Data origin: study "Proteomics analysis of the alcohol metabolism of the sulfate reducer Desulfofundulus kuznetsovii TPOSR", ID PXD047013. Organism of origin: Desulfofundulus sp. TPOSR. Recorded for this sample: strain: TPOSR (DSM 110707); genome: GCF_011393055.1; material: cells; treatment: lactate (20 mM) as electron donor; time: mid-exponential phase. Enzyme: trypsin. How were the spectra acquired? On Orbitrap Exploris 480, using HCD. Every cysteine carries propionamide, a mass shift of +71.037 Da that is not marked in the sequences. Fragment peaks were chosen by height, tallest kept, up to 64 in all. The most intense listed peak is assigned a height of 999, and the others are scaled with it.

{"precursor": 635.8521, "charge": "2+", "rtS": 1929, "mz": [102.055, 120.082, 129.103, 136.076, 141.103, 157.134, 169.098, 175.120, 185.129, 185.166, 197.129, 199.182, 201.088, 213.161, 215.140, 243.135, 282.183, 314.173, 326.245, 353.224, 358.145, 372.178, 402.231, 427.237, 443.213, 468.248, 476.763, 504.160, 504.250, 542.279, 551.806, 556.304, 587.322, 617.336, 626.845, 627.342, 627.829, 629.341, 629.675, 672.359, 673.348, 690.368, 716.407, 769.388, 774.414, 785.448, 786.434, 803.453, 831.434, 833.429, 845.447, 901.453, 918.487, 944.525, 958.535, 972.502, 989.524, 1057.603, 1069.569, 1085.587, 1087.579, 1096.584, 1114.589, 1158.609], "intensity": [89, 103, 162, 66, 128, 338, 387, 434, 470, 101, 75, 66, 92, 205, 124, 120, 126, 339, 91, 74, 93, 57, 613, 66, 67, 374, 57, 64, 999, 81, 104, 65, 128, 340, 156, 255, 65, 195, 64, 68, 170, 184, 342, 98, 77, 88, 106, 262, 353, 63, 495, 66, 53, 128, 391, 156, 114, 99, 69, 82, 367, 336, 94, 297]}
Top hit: PAIADIPFRDR
How sure: confident, 99%
Molecular formula: C57H91N17O16
Calculated monoisotopic mass: 1269.6830 Da
Matched intensity: 38%
Bond coverage: 7 of 10
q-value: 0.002
Order not fixed by the main ion series: P7-D10
Fragment matches:
y1 175.120
y5 690.368
y6 803.453
y6++ 402.231
y7 918.487
y8 989.524
y9++ 551.806
y10++ 587.322
b2 169.098
b3 282.183
b4 353.224
b5 468.248
b10 1096.584
y5-H2O 672.359
y5-NH3 673.348
y6-H2O 785.448
y6-NH3 786.434
y7-NH3 901.453
y8-NH3 972.502
y9-NH3 1085.587
a2 141.103
p-H2O++ 626.845
p-NH3++ 627.342
imm(F) 120.082